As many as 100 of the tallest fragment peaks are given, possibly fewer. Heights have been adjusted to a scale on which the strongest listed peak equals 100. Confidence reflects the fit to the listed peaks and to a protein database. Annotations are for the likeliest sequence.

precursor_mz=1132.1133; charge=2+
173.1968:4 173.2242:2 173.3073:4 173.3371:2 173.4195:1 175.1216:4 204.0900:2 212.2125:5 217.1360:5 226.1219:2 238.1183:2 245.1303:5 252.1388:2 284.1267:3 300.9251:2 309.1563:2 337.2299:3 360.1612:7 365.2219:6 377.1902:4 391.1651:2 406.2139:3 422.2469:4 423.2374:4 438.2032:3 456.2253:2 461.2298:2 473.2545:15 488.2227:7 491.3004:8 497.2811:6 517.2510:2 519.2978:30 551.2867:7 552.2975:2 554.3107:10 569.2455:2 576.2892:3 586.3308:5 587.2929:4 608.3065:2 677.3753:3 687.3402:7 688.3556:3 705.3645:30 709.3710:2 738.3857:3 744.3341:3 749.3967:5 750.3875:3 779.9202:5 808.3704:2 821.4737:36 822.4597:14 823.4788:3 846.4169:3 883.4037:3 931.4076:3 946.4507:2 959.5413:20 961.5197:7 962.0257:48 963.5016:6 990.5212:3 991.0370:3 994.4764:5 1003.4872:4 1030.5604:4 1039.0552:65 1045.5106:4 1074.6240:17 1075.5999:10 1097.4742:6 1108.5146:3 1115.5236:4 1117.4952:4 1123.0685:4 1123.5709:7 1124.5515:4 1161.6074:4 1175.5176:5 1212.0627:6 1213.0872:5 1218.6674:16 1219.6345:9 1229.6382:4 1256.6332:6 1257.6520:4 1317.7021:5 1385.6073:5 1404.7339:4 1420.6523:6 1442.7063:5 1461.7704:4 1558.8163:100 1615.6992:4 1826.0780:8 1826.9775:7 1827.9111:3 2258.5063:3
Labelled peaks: 175.12 y(1) +R; 497.28 y(5); 554.31 y(6) +G; 821.47 y(9) +PGI; 1074.62 y(12) +PGV; 1218.67 y(14) +GS; 1317.70 y(15) +V; 1404.73 y(16) +S; 1461.77 y(17) +G; 1558.82 y(18) +P; 779.92 y(18)(2+); 962.03 y(22)(2+); 990.52 y(23)(2+) +G; 1039.06 y(24)(2+) +P; 284.13 b(3) +GEP; 438.20 b(5) +GP; 705.36 b(8) +PGL; 946.45 b(11) +PGS; 1045.51 b(12) +V; 1442.71 b(17); 1030.56 y(24)-NH3(2+); 687.34 b(8)-H2O; 1123.07 precursor-H2O(2+); 1123.57 precursor-NH3(2+); 309.16 GPPG internal
Top candidate: GEPGPPGLPGSVGSPGVPGIGPPGAR
Match confidence: almost certain, 99%
Modified residues: none
Chemical formula: C100H159N29O31
Monoisotopic mass: 2262.1757 Da
Precursor error: +16.1 ppm
Matched intensity: 52%
Backbone bonds with an ion: 14 of 25
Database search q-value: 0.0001
Protein: Collagen alpha-1(IV) chain (COL4A1, P02462)
Taxon: Homo sapiens
Observed mass: 2262.212 Da

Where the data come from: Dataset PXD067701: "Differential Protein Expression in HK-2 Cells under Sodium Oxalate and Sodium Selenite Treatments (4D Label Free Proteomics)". The origin of the sample is Homo sapiens. Human proximal tubular HK-2 cells were exposed to sodium oxalate (with sodium selenite also studied) to investigate oxalate-induced injury and ferroptosis by label-free proteomics. These runs hold untreated HK-2 cells and sodium oxalate-treated cells, three replicates each. Conditions of this sample: strain: HK-2; material: cells. Digest: trypsin. Mass spectrometer Q Exactive, fragmentation HCD.